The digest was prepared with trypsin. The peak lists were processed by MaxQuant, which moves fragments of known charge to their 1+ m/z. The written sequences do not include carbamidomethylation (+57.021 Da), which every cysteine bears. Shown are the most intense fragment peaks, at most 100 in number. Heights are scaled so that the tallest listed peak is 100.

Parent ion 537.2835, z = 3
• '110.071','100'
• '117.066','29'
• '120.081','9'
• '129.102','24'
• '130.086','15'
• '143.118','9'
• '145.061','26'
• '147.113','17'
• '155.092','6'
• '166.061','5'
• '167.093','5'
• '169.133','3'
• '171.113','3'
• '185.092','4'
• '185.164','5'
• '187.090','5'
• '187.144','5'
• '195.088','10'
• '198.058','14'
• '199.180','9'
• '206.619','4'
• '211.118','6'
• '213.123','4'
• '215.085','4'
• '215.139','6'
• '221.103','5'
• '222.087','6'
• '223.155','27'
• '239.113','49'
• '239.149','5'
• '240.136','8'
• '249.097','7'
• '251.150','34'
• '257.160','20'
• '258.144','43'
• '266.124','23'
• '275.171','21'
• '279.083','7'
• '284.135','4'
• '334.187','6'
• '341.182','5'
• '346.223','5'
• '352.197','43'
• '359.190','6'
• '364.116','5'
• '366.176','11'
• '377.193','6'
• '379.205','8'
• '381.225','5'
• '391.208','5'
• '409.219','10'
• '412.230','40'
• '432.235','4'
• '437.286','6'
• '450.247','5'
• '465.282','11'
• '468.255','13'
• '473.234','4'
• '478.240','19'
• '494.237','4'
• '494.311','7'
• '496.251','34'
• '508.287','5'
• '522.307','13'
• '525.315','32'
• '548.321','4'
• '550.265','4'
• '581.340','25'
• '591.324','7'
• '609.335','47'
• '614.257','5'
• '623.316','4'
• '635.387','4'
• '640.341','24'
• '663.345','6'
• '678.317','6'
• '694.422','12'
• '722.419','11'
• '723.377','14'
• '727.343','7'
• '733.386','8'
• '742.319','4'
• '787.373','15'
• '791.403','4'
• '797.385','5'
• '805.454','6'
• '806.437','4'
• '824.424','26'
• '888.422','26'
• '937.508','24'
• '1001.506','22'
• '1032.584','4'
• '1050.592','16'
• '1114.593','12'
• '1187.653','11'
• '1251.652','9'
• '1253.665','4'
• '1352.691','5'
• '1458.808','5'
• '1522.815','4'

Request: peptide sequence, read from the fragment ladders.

Charge 3+ and m/z 537.2835 put the neutral mass of the precursor at 1608.829 Da.

With water plus a proton (19.018) as the starting point, the y ladder from the C-terminus reads:
y1 147.113: +128.095 = K
y2 275.171: +128.058 = Q
y3 412.230: +137.059 = H
y4 525.315: +113.085 = L/I
y5 640.341: +115.026 = D
y6 787.373: +147.032 = M(+15.99)
y7 888.422: +101.049 = T
y8 1001.506: +113.084 = L/I
y9 1114.593: +113.087 = L/I
y10 1251.652: +137.059 = H
y11 1352.691: +101.039 = T
y13 1522.815: +170.124 = a gap, perhaps A + V, or G + L/I
Step from the final y ion to the whole peptide (MH+): 87.02 = S

b-ion ladder, read starting at the N-terminus, from a single proton (1.007):
b2 145.061: +144.054 = a gap, perhaps G + S
b3 258.144: +113.083 = L/I
b4 359.190: +101.046 = T
b5 496.251: +137.061 = H
b6 609.335: +113.084 = L/I
b7 722.419: +113.084 = L/I

b 145.061 plus y 1522.815 differs from the neutral mass plus two protons by 57.03 = G

The matched peptide reads SGLTHIITM[+15.9949]DLHQK and has a calculated mass of 1608.829 Da. The ladders do not distinguish L from I.

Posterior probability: 99%
Peak identities: 147.113 y1, 275.171 y2, 412.230 y3, 206.619 y3^2, 525.315 y4, 640.341 y5, 787.373 y6, 888.422 y7, 1001.506 y8, 1114.593 y9, 1251.652 y10, 1352.691 y11, 1522.815 y13, 145.061 b2, 258.144 b3, 359.190 b4, 496.251 b5, 609.335 b6, 722.419 b7, 129.102 y1-18, 130.086 y1-17, 257.160 y2-18, 508.287 y4-17, 623.316 y5-17, 723.377 y6-64, 824.424 y7-64, 937.508 y8-64, 1050.592 y9-64, 1187.653 y10-64, 1458.808 y13-64, 240.136 b3-18, 341.182 b4-18, 478.240 b5-18, 591.324 b6-18, 805.454 b8-18, 117.066 a2, 468.255 a5, 581.340 a6, 694.422 a7, 143.118 internal GL-28, 171.113 internal GL, 187.144 internal LT-28, 211.118 internal TH-28, 215.139 internal LT, 221.103 internal TH-18, 223.155 internal HI-28, 239.113 internal TH, 251.150 internal HI, 266.124 internal HQ, 334.187 internal LTH-18, 352.197 internal LTH, 364.116 internal TM[+15.9949]D, 366.176 internal DLH, 409.219 internal GLTH, 465.282 internal LTHI, 494.237 internal DLHQ, 110.071 imm. H